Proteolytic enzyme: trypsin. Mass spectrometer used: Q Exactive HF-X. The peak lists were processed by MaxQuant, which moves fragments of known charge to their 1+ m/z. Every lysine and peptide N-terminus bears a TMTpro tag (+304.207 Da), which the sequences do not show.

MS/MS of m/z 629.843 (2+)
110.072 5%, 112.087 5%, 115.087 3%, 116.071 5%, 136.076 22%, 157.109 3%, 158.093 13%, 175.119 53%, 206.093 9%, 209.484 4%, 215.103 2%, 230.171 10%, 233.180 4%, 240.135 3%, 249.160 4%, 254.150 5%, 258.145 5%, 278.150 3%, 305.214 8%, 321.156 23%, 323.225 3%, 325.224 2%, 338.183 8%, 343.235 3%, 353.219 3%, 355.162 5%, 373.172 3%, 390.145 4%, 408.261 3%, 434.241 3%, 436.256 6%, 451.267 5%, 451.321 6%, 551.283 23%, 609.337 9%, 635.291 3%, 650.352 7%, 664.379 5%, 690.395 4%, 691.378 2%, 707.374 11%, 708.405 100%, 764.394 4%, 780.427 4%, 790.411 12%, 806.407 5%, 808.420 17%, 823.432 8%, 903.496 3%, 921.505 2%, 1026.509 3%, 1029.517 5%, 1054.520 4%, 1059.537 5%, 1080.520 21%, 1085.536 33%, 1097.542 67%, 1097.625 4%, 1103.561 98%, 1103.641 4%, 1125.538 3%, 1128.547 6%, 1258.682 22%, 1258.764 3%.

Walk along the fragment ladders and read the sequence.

Precursor record: m/z 629.843 | charge 2+ | neutral mass 1257.671 Da.

The y ladder begins at 19.018 (water plus a proton) and is read from the C-terminus:
y1 175.119: +156.101 = R
y2 338.183: +163.064 = Y
y3 451.267: +113.084 = L/I
y5 609.337: +158.070 = possibly A + S, or G + T (order not shown)
y6 708.405: +99.068 = V
y7 823.432: +115.027 = D
Remainder from the last y ion to MH+: 435.25 = M with the terminal +304.21

The b ladder begins at 1.007 (a proton) and is read from the N-terminus:
b1 436.256: +435.249 = M with the terminal +304.21
b2 551.283: +115.027 = D
b3 650.352: +99.069 = V
b4 707.374: +57.022 = G
b5 808.420: +101.046 = T
b6 921.505: +113.085 = L/I
MH+ - H2O - last b ion: 319.16 = possibly R + Y (order not shown)

Assigned peptide MDVGTIYR, theoretical mass 1257.671 Da. The masses do not tell L from I, so that choice is not read from the ladders.

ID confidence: almost certain, 99%
Marked peaks: 708.405 -> y6, 175.119 -> y1, 321.156 -> y2-NH3, 551.283 -> b2, 136.076 -> imm. Y, 1258.682 -> precursor, 808.420 -> b5, 158.093 -> y1-NH3, 790.411 -> b5-H2O, 707.374 -> b4, 609.337 -> y5, 338.183 -> y2, 305.214 -> tag ion, 823.432 -> y7, 650.352 -> b3, 436.256 -> b1, 112.087 -> imm. R-NH3, 258.145 -> internal VGT, 451.267 -> y3, 806.407 -> y7-NH3, 780.427 -> a5, 690.395 -> y6-H2O, 434.241 -> y3-NH3, 240.135 -> internal VGT-H2O, 373.172 -> internal DVGT, 903.496 -> b6-H2O, 157.109 -> y1-H2O, 408.261 -> a1, 691.378 -> y6-NH3, 921.505 -> b6, 215.103 -> internal DV